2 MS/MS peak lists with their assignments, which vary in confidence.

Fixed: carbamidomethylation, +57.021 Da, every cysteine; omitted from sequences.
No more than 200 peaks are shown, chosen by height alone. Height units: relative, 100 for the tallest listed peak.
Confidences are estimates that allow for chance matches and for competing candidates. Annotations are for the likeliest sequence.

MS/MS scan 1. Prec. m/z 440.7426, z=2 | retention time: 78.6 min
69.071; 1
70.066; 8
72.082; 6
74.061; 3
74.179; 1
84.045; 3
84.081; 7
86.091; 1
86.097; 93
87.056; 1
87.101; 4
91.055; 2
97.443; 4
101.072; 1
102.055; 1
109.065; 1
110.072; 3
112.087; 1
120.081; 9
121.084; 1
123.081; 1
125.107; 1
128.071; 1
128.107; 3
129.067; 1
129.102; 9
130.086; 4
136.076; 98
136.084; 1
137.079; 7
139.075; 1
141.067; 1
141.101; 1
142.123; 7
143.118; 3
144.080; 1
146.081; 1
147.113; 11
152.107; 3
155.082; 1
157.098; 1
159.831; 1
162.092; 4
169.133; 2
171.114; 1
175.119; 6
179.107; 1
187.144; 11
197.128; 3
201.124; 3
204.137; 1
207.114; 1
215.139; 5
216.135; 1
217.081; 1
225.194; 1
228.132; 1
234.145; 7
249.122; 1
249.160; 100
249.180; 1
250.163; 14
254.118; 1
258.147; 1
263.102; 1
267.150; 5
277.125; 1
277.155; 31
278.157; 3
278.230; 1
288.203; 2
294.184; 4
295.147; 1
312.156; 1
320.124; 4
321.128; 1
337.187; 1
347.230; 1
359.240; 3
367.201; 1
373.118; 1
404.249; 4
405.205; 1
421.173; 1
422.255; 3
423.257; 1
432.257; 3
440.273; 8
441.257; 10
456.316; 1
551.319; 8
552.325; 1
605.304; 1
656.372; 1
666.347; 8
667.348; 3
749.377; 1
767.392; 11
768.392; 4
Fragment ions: 147.113 is y(1) +K, 234.145 is y(2) +S, 347.230 is y(3) +L, 404.249 is y(4) +G, 551.319 is y(5) +F, 666.347 is y(6) +D, 767.392 is y(7) +T, 215.139 is b(2) +LT, 129.102 is y(1)-H2O, 130.086 is y(1)-NH3, 216.135 is y(2)-H2O, 749.377 is y(7)-H2O, 197.128 is b(2)-H2O, 312.156 is b(3)-H2O, 187.144 is a(2), 258.147 is internal GLS, 320.124 is internal DFG, 421.173 is internal TDFG, 74.061 is imm(T), 84.081 is imm(K-NH3), 86.097 is imm(L/I), 120.081 is imm(F), 87.101 is imm(L/I) iso1, 121.084 is imm(F) iso1, 321.128 is internal DFG iso1, 552.325 is y(5) iso1, 667.348 is y(6) iso1, 768.392 is y(7) iso1
Proposed sequence: LTDFGLSK (confidence 0.85); or ITDFGLSK (confidence 0.10)
Chemical formula: C40H65N9O13
Theoretical neutral mass: 879.4702 Da
Residues the ladder does not order: none

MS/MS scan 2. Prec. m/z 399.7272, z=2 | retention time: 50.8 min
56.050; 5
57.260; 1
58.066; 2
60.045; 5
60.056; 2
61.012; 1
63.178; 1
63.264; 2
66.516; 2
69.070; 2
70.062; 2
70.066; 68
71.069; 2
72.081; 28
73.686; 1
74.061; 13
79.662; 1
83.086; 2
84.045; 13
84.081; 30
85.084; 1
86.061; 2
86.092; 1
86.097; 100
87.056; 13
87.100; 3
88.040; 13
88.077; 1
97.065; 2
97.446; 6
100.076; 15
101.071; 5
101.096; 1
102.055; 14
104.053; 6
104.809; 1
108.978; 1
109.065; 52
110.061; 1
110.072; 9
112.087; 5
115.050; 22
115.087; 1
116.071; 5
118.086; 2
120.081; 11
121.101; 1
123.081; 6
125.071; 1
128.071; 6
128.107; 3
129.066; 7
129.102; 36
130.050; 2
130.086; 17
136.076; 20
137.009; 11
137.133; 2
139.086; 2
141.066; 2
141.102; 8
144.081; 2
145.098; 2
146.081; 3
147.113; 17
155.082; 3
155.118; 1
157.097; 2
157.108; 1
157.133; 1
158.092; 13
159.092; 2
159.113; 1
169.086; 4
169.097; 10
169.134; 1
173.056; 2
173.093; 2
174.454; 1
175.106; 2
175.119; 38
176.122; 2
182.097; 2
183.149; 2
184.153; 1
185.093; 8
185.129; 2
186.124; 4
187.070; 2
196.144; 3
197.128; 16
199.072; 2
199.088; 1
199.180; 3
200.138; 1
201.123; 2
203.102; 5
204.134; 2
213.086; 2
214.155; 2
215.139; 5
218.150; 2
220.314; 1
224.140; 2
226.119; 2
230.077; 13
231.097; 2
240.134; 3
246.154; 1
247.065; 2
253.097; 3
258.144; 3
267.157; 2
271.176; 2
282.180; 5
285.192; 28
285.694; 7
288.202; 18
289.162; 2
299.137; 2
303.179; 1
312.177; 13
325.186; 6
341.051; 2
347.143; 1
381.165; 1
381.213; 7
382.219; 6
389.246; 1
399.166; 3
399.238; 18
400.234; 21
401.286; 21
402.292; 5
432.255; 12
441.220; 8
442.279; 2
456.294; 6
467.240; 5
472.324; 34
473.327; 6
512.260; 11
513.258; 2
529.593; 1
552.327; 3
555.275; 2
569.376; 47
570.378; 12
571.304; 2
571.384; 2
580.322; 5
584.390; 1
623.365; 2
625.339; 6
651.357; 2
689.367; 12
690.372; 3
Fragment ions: 175.119 is y(1) +R, 288.202 is y(2) +I, 472.324 is y(4) +AL, 569.376 is y(5) +P, 285.192 is y(5)(2+), 115.050 is b(2) +GG, 230.077 is b(3) +D, 157.108 is y(1)-H2O, 158.092 is y(1)-NH3, 271.176 is y(2)-NH3, 87.056 is a(2), 282.180 is internal PAL, 70.066 is imm(P), 86.097 is imm(L/I), 88.040 is imm(D), 112.087 is imm(R-NH3), 71.069 is imm(P) iso1, 87.100 is imm(L/I) iso1, 176.122 is y(1) iso1, 285.694 is y(5)(2+) iso1, 473.327 is y(4) iso1, 570.378 is y(5) iso1, 571.384 is y(5) iso2
Proposed sequence: GGDPALIR (confidence 0.35)

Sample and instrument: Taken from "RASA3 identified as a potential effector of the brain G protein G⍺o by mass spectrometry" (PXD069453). Species: Mus musculus. Sample details: material: whole brain lysate immunoprecipitate; treatment: control IgG IP; extract: gel plug in-gel tryptic digest. The enzyme used for digestion was trypsin. Instrument: Q Exactive Plus, HCD.